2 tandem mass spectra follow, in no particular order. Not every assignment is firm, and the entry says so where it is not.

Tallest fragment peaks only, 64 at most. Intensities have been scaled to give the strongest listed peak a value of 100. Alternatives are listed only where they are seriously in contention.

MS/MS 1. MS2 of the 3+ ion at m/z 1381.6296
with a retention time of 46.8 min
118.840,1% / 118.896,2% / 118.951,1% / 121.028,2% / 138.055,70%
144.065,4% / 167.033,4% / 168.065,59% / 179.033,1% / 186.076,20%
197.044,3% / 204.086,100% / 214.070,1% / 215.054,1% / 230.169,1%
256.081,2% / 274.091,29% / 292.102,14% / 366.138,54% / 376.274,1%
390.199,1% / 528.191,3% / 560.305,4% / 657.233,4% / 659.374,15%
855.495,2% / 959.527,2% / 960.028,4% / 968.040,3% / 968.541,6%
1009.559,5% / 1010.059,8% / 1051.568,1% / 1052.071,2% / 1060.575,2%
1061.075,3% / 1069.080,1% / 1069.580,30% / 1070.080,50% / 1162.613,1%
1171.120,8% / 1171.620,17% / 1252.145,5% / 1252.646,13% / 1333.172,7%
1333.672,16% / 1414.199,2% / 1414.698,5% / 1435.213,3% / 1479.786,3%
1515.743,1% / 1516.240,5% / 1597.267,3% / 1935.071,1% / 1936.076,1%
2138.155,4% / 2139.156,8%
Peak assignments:
m/z 376.274: y_1
m/z 390.199: b_1
m/z 560.305: b_3
m/z 659.374: b_4
m/z 855.495: b_6
m/z 138.055: HexNAc fragment
m/z 144.065: HexNAc fragment
m/z 168.065: HexNAc-2H2O
m/z 186.076: HexNAc-H2O
m/z 204.086: HexNAc
m/z 274.091: NeuAc-H2O
m/z 292.102: NeuAc
m/z 366.138: HexHexNAc
m/z 528.191: Hex2HexNAc
m/z 657.233: HexHexNAcNeuAc
m/z 968.040: Y0^2
m/z 1069.580: Y1^2
m/z 1171.120: Y2^2
m/z 1252.145: Y3^2
m/z 1333.172: Y4^2
m/z 1414.199: Y5^2
m/z 1935.071: Y0
m/z 2138.155: Y1
m/z 230.169: intact tag
m/z 968.541: Y0^2 M+1
m/z 1070.080: Y1^2 M+1
m/z 1171.620: Y2^2 M+1
m/z 1252.646: Y3^2 M+1
m/z 1333.672: Y4^2 M+1
m/z 1414.698: Y5^2 M+1
m/z 1936.076: Y0 M+1
m/z 2139.156: Y1 M+1
Candidate peptides:
1) (tmt)-C(cam)GLVPVLAENYNK(tmt) with an N-glycan of about 2206 Da, composition not settled, taking the precursor as the M+2 isotope peak (fairly high)

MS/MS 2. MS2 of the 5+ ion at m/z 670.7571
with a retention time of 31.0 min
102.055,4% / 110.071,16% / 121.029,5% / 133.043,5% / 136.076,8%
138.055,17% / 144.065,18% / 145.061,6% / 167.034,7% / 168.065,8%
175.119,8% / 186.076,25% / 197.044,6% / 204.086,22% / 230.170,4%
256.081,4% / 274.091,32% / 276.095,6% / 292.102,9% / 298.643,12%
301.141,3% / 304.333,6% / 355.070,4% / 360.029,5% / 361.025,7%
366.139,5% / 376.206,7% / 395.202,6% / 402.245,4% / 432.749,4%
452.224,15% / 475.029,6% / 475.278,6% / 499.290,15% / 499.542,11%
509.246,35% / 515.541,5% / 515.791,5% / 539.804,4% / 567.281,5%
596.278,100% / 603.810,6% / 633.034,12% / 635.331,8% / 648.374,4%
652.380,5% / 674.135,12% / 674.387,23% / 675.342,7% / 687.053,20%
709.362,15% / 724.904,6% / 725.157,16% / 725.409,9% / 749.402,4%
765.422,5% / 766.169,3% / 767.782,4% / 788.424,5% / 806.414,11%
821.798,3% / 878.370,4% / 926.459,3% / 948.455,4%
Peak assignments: -
Candidate peptides: not identified

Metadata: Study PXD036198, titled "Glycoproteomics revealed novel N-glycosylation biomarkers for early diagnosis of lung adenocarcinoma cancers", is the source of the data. The analysed material came from Homo sapiens. The peptides come from proteins digested with trypsin. Mass spectrometer Q Exactive HF, fragmentation HCD.